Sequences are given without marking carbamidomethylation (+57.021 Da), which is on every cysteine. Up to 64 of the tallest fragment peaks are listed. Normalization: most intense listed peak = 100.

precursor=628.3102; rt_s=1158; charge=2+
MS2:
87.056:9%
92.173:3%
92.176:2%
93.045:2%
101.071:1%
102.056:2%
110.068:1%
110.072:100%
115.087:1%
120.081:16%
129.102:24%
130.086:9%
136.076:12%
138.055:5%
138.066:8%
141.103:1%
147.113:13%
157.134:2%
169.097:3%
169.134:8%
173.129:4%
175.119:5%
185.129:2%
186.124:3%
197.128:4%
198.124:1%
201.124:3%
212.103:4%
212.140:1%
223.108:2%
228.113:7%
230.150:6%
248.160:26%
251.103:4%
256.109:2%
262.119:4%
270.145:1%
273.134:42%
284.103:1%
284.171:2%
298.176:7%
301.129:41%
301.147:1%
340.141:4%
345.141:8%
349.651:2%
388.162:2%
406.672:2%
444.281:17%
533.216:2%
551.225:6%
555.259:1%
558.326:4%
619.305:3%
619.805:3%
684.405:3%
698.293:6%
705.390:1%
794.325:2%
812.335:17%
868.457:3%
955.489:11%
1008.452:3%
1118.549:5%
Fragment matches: 147.113 y1, 248.160 y2, 444.281 y4, 558.326 y5, 705.390 y6, 868.457 y7, 955.489 y8, 1118.549 y9, 301.129 b2, 388.162 b3, 551.225 b4, 698.293 b5, 349.651 b5 2+, 812.335 b6, 406.672 b6 2+, 1008.452 b8, 555.259 b9 2+, 129.102 y1-H2O, 130.086 y1-NH3, 230.150 y2-H2O, 533.216 b4-H2O, 794.325 b6-H2O, 273.134 a2, 619.305 p-H2O 2+, 169.134 PV-CO internal, 173.129 VT-CO internal, 197.128 PV internal, 201.124 VT internal, 212.103 NP internal, 223.108 YS-CO internal, 251.103 YS internal, 262.119 FN internal, 298.176 PVT internal, 87.056 imm. N, 110.072 imm. H, 120.081 imm. F, 136.076 imm. Y, 619.805 p-H2O 2+ isotope
Peptide candidates: {"HYSYFNPVTK": "near certain, 99%"}
PTMs: none | Molecular formula: C60H82N14O16 | Calculated monoisotopic mass: 1254.6033 Da | Intensity explained: 85% | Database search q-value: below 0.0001 | Protein match: Amino acid biosynthesis aminotransferase (VSAL_II0789, B6ES58) | Position in protein: 143-152 | Observed mass: 1254.606 Da | Residues whose order the peaks leave open: P7-V8

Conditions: The analysed material came from Aliivibrio salmonicida LFI1238. Sample details: strain: LFI1238; medium: minimal medium with 1% beta-chitin as sole carbon source; time: mid-exponential phase. The enzyme used for digestion was trypsin. Fragment spectra were generated by HCD and measured on Q Exactive.